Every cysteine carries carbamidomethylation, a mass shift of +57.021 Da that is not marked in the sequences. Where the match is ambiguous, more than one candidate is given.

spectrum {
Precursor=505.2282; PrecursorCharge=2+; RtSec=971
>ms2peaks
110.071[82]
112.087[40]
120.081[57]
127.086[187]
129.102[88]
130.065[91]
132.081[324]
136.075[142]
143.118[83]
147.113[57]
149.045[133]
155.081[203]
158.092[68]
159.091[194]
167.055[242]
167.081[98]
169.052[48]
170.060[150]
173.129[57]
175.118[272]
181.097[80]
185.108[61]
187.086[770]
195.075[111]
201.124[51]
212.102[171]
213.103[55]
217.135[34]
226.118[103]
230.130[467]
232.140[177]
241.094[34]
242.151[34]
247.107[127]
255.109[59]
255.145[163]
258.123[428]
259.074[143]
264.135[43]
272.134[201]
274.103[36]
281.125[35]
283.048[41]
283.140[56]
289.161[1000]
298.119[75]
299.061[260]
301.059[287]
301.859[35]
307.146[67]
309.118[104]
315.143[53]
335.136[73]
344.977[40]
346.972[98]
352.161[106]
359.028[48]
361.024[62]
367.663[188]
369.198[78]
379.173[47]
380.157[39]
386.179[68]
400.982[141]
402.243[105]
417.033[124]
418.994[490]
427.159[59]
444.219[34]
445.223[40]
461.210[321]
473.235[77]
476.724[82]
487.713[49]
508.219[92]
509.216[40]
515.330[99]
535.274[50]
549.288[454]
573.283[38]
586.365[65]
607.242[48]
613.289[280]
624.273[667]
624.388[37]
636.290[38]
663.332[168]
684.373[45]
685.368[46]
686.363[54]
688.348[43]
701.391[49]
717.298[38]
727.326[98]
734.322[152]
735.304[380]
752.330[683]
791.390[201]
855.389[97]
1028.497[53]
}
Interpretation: AWQYGDNR
Certainty: 99%
Formula: C44H60N14O14; Monoisotopic mass: 1008.4413 Da; Share of listed intensity explained: 37%; Precursor neutral mass: 1008.442 Da; Residues whose order the peaks leave open: A1-W2, G5-D6
Fragment matches:
112.09 → immonium R-NH3
136.08 → immonium Y
158.09 → y1-NH3
159.09 → immonium W
175.12 → y1
230.13 → a2
258.12 → b2
272.13 → y2-NH3
289.16 → y2
367.66 → y6-H2O++
386.18 → b3
461.21 → y4
607.24 → y5-NH3
624.27 → y5
734.32 → y6-H2O
735.30 → y6-NH3
752.33 → y6

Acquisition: Digestion of the proteins employed trypsin. Instrument and fragmentation method: Q Exactive, HCD.